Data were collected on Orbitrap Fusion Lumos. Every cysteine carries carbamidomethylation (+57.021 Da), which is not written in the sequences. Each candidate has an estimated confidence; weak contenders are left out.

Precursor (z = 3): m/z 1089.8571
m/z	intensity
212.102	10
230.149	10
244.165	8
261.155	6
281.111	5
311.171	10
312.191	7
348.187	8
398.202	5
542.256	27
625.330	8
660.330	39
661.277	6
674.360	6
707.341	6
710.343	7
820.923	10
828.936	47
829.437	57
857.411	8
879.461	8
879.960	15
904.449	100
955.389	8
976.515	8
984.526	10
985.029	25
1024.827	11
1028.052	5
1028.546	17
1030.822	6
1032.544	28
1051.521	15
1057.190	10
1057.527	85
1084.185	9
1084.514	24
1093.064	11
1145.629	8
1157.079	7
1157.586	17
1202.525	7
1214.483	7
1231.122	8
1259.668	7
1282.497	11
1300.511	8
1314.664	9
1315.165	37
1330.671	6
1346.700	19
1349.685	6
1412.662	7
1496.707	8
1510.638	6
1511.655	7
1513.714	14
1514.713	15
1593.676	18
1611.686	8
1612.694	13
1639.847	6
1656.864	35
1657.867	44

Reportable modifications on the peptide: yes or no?
Yep: phosphorylation on S5.

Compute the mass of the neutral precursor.
The m/z less the proton mass (1.00728), all multiplied by 3, is 3266.549 Da.

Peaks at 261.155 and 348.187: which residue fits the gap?
They sit 87.032 apart, and that matches serine (S) (residue mass 87.032).

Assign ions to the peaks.
261.16 → y2
348.19 → y3
660.33 → y6
904.45 → y8
1032.54 → y9
1145.63 → y10
1259.67 → y11
1346.70 → y12
1656.86 → y15
828.94 → y15++
879.46 → y16++
984.53 → y18++
1028.05 → y19++
1157.08 → y21++
1314.66 → y24++
230.15 → b2
955.39 → b8
1300.51 → b11
1510.64 → b13
1611.69 → b14
1639.85 → y15-NH3
542.26 → b5-H3PO4
710.34 → b7-H3PO4
857.41 → b8-H3PO4
1202.53 → b11-H3PO4
1282.50 → b11-H2O
1412.66 → b13-H3PO4
1513.71 → b14-H3PO4
1593.68 → b14-H2O
1057.19 → precursor-H3PO4+++
1084.19 → precursor-NH3+++
212.10 → internal PN
311.17 → internal PNV
312.19 → internal PLT
398.20 → internal PNVS
625.33 → internal PNVSNL
661.28 → internal PAFEES
829.44 → y15++ iso1
879.96 → y16++ iso1
1084.51 → precursor-NH3+++ iso1
1157.59 → y21++ iso1
1511.66 → b13 iso1
1514.71 → b14-H3PO4 iso1
1612.69 → b14 iso1
1657.87 → y15 iso1

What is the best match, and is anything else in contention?
TKNES(ph)PAFEESPLTPNVSNLKPFPSQSNK
Est. probability: 90%
Could also be: T(ph)KNESPAFEESPLTPNVSNLKPFPSQSNK (prob. 10%)

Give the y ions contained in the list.
y2, y3, y6, y8, y9, y10, y11, y12, y15, y16, y18, y19, y21 and y24.